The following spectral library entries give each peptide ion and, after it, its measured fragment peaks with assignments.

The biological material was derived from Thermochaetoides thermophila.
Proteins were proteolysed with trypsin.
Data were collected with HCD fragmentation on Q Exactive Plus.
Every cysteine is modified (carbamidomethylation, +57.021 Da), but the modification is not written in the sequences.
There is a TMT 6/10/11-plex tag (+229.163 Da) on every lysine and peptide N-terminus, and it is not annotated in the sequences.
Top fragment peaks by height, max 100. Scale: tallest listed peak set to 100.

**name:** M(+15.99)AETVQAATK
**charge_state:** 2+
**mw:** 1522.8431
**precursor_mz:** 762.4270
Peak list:
[173.462,1]
[173.472,1]
[230.170,6] <cleaved tag>
[313.207,2]
[376.275,3] <y1>
[377.206,2] <b1>
[477.323,3] <y2>
[513.285,2] <b3-64>
[548.360,3] <y3>
[577.283,1] <b3>
[614.335,2] <b4-64>
[619.398,3] <y4>
[678.334,1] <b4>
[687.411,3]
[708.416,2]
[713.406,1] <b5-64>
[721.424,2]
[721.923,3]
[729.928,8]
[730.429,100] <y5-17>
[740.923,2]
[741.424,10]
[747.456,4] <y5>
[753.922,2] <parent-17^2>
[754.414,5]
[776.383,1]
[777.396,1] <b5>
[841.463,3] <b6-64>
[846.524,3] <y6>
[912.499,2] <b7-64>
[947.570,3] <y7>
[976.496,1] <b7>
[983.537,2] <b8-64>
[1076.617,2] <y8>
[1084.581,1] <b9-64>
[1147.653,4] <y9>
[1230.685,2]
[1301.718,2]
[1302.727,4]
[1304.732,5]
[1305.734,7]
[1366.728,2]
[1369.736,2]
Confidence in the match: confident

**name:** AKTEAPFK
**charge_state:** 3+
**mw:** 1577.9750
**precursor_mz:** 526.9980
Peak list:
[110.071,6]
[149.544,2]
[149.550,2]
[149.558,5]
[149.564,2]
[149.571,2]
[173.149,2]
[173.469,3]
[175.119,1]
[176.159,1]
[186.153,1]
[188.159,1]
[230.170,25] <cleaved tag>
[248.180,4]
[273.211,2] <a1>
[301.207,4] <b1>
[310.701,5] <y3^2>
[315.737,3]
[329.735,3] <b2^2>
[351.238,2]
[366.261,2]
[376.275,12] <y1>
[380.259,3] <b3^2>
[393.719,1]
[407.716,2]
[420.700,2]
[430.285,2]
[430.783,8]
[432.771,2]
[444.279,3]
[444.780,31] <b4^2>
[464.274,1]
[465.281,2]
[466.305,8]
[468.289,3]
[469.251,2]
[473.327,3]
[476.794,2]
[477.295,7]
[479.797,3]
[480.299,22] <b5^2>
[506.319,1] <y2-17>
[512.324,5]
[520.996,5] <parent-18^3>
[523.344,8] <y2>
[528.824,3] <b6^2>
[529.356,5]
[539.338,3]
[546.381,2]
[557.313,2]
[588.308,2]
[588.363,2]
[602.359,4] <b7^2>
[611.365,5]
[619.393,1]
[620.396,32] <y3>
[635.875,1]
[638.844,3]
[639.895,6] <y7^2>
[652.422,3]
[654.867,3]
[674.363,3]
[675.413,13]
[677.364,4]
[690.423,2]
[691.433,16] <y4>
[697.422,2]
[702.423,3]
[703.336,3]
[703.430,3]
[703.926,7]
[709.881,5]
[710.380,11]
[710.441,2]
[710.932,15]
[711.435,58]
[711.937,60]
[712.437,76]
[712.936,100]
[726.436,2]
[726.936,2]
[727.438,2]
[731.428,2]
[733.437,2]
[739.490,3]
[802.470,2] <y5-18>
[803.469,2]
[804.475,2]
[805.476,3]
[820.476,3] <y5>
[840.396,2]
[888.554,6] <b4>
[894.523,2]
[895.524,5]
[921.524,4] <y6>
[931.600,2] <a5>
[959.593,6] <b5>
[1264.734,4]
[1268.761,4]
[1270.748,5]
Confidence in the match: confident